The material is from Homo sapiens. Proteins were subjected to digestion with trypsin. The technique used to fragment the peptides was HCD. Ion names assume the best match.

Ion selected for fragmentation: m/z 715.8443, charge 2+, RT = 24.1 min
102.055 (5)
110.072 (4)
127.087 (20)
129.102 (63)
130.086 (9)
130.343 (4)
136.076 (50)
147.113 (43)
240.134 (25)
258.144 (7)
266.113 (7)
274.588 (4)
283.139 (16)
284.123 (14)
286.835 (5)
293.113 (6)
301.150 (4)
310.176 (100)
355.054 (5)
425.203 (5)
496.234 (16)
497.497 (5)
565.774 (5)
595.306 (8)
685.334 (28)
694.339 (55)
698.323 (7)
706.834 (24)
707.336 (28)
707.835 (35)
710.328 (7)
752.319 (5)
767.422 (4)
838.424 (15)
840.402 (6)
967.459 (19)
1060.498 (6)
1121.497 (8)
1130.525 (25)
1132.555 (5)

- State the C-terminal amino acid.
  Lysine, K.

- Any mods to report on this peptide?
  Yes, it carries carbamylation on the N-terminus.

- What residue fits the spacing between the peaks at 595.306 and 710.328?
  The two peaks differ by 115.022; this matches aspartate (D), residue mass 115.027.

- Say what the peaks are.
  147.113 y1, 310.176 y2, 425.203 y3, 496.234 y4, 595.306 y5, 710.328 y6, 838.424 y7, 967.459 y8, 1130.525 y9, 565.774 y9 2+, 301.150 b2, 1121.497 b9, 129.102 y1-H2O, 130.086 y1-NH3, 283.139 b2-H2O, 284.123 b2-NH3, 706.834 precursor-H2O 2+, 707.336 precursor-NH3 2+, 240.134 internal EK-H2O, 258.144 internal EK, 293.113 internal YE, 102.055 imm(E), 136.076 imm(Y), 707.835 precursor-NH3 2+ 13C

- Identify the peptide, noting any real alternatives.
  1. (carb)-EKYEKDVADYK (0.99)

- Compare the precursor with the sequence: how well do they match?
  Taking 715.8435 as the calculated m/z, the error equals +1.1 ppm.

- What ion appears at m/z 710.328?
  m/z 710.328 corresponds to y6, i.e. the last 6 residues (DVADYK), charge 1+.

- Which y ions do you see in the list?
  y1, y2, y3, y4, y5, y6, y7, y8 and y9.

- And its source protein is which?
  High mobility group protein B3 (HMGB3, O15347), residues 151 to 161.